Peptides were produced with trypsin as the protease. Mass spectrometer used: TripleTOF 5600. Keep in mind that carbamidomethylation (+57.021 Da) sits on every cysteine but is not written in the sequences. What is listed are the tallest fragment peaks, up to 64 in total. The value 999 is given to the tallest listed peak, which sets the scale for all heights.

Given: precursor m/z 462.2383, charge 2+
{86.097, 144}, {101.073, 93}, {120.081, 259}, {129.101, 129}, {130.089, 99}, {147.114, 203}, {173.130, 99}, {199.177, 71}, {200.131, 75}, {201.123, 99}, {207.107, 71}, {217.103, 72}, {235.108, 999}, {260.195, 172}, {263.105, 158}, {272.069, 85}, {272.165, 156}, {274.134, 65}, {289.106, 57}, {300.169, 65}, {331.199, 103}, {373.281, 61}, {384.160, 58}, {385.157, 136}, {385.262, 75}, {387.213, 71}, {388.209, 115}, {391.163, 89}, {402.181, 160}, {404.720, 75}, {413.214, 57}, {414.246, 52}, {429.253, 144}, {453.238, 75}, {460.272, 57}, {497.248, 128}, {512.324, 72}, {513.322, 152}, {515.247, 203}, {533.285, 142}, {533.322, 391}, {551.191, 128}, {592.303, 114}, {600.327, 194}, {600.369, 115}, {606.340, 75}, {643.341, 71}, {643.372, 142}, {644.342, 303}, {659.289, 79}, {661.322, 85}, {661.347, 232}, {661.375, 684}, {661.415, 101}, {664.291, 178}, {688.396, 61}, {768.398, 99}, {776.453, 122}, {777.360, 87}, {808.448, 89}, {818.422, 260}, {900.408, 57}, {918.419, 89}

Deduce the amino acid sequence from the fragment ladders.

Converting the precursor at m/z 462.2383 (2+) to neutral mass gives 922.462 Da.

y series, C-terminal end first, starting from the mass of water plus a proton (19.018):
y1 147.114: +128.096 = K
y2 260.195: +113.081 = L/I
y3 373.281: +113.086 = L/I
y5 661.375: +288.094 = a gap that may be C(+57.02) + Q (this step gives no order)
y6 808.448: +147.073 = F
MH+ exceeds the last y ion by 115.02, corresponding to D

b series from the N-terminal end, starting value H+ (1.007):
b2 263.105: +262.098 = a gap that may be D + F, or M + M (this step gives no order)
b3 391.163: +128.058 = Q
b4 551.191: +160.028 = C(+57.02)
b6 777.360: +226.169 = perhaps L/I + L/I
Going from the last b ion to the whole peptide (MH+ minus water): 128.10 = K

The spectrum matches DFQCLIK, whose calculated mass is 922.458 Da. The masses do not tell L from I, so that choice is not read from the ladders.

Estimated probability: 99%
Labelled peaks: a2 at 235.108, y5 at 661.375, y5-NH3 at 644.342, imm F at 120.081, y1 at 147.114, y2 at 260.195, QCL internal at 402.181, b2 at 263.105, imm L/I at 86.097, y1-H2O at 129.101, b4 at 551.191, b3 at 391.163, y6 at 808.448, b6 at 777.360, y6++ at 404.720, precursor-H2O++ at 453.238, y3 at 373.281